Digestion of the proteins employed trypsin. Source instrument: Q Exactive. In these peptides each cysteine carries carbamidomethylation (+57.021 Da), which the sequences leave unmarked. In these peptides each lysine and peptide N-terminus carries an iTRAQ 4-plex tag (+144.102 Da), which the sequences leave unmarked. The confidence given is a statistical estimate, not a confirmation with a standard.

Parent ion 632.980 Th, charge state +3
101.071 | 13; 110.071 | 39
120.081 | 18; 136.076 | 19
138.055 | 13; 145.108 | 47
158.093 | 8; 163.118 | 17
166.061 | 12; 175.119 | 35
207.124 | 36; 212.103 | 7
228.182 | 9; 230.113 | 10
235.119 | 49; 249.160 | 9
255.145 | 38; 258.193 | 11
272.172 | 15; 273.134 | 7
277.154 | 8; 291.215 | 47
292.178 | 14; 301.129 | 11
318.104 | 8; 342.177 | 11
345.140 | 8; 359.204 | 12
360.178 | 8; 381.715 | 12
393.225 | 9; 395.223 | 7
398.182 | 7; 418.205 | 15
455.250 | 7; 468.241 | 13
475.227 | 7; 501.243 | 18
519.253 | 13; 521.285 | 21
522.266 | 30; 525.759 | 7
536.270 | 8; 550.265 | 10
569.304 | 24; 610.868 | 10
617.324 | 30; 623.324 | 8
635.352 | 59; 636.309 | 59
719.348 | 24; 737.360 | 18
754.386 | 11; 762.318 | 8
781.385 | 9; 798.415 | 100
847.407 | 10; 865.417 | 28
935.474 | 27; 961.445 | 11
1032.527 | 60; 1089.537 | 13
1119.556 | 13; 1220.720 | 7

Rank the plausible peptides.
FTQDTQPHYIYSPR
Reliability: 99%

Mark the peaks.
y6	798.415
y8	1032.527
y5	635.352
b4	636.309
PH internal	235.119
whole tag	145.108
H immonium	110.071
y2-NH3	255.145
PH-CO internal	207.124
y1	175.119
y4	522.266
b6	865.417
y7	935.474
b5-H2O	719.348
b3	521.285
Y immonium	136.076
F immonium	120.081
b5	737.360
y2	272.172
b1	292.178
y7 2+	468.241
Q immonium	101.071
y3	359.204
y3-NH3	342.177
HY internal	301.129
TQ internal	230.113
b6-H2O	847.407
b8 2+	550.265
y6-NH3	781.385
b2	393.225
YI-CO internal	249.160
y1-NH3	158.093
YI internal	277.154
TQD internal	345.140
TQ-H2O internal	212.103
PHY internal	398.182
HY-CO internal	273.134

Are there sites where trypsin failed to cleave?
Count: 0.

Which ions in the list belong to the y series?
y1, y2, y3, y4, y5, y6, y7 and y8.

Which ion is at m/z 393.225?
m/z 393.225 is identified as b2, representing the first 2 residues (FT), charge 1+.